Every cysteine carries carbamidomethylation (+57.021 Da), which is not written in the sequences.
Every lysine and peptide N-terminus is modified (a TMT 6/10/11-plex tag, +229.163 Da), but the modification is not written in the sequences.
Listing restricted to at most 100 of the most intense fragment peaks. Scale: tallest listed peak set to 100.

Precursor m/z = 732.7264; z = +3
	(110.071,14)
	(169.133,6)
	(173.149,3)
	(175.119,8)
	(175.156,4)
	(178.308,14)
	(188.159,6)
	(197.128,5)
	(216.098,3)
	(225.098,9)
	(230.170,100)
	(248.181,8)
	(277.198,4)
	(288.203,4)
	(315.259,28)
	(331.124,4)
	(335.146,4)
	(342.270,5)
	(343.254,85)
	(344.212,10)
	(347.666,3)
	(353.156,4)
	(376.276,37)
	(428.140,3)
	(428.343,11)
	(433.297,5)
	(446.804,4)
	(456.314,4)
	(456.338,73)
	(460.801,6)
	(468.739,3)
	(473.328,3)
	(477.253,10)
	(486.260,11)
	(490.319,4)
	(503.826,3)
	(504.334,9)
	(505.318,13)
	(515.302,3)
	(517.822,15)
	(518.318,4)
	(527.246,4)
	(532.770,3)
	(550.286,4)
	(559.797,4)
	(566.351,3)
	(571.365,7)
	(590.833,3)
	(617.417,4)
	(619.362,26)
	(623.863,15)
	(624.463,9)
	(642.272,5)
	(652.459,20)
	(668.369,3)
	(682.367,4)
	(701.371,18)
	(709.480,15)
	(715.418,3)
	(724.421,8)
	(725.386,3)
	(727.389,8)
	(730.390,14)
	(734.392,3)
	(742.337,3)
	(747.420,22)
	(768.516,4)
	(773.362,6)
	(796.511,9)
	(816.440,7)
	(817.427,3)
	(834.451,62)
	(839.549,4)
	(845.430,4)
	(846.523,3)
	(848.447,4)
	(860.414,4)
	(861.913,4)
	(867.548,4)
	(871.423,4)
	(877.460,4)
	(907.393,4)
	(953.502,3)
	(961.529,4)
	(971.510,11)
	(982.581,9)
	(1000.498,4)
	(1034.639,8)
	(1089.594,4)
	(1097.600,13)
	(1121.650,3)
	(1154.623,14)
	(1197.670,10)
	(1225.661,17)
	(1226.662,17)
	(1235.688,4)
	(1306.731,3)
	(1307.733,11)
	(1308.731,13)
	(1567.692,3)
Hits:
1. LLPVGSADDGAHSQNEK, probability 99%
Chemical formula: C88[13C]8H156N24[15N]2O32
Precursor mass error: -0.7 ppm
Matched intensity: 69%
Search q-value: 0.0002
Protein: Cytosolic non-specific dipeptidase (Cndp2, Q9D1A2)
Organism: Mus musculus
Observed mass: 2195.157 Da
Termini: one end was not made by the enzyme
Order not shown by the fragments: P3-V4
Explained peaks: {"376.276": "y1", "505.318": "y2", "619.362": "y3", "747.420": "y4", "834.451": "y5", "971.510": "y6", "486.260": "y6²⁺", "550.286": "y8²⁺", "343.254": "b1", "456.338": "b2", "652.459": "b4", "709.480": "b5", "796.511": "b6", "867.548": "b7", "982.581": "b8", "1097.600": "b9", "1154.623": "b10", "1225.661": "b11", "725.386": "b13²⁺", "730.390": "y4-NH3", "816.440": "y5-H2O", "817.427": "y5-NH3", "953.502": "y6-H2O", "477.253": "y6-H2O²⁺", "861.913": "y15-H2O²⁺", "315.259": "a1", "428.343": "a2", "624.463": "a4", "768.516": "a6", "839.549": "a7", "1197.670": "a11", "169.133": "int. PV-CO", "197.128": "int. PV", "216.098": "int. SQ", "225.098": "int. HS", "331.124": "int. GSAD", "335.146": "int. HSQ-H2O", "353.156": "int. HSQ", "527.246": "int. PVGSAD", "110.071": "Imm-H", "230.170": "whole tag", "1226.662": "b11 M+1"}

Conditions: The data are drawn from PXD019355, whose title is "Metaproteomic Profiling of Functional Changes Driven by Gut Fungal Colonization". organism=Mus musculus. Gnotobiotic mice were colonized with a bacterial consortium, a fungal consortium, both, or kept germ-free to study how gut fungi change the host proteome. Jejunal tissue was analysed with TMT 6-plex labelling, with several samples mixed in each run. The peptides come from proteins digested with trypsin. The instrument in this experiment was Orbitrap Fusion Lumos; ions were fragmented by HCD.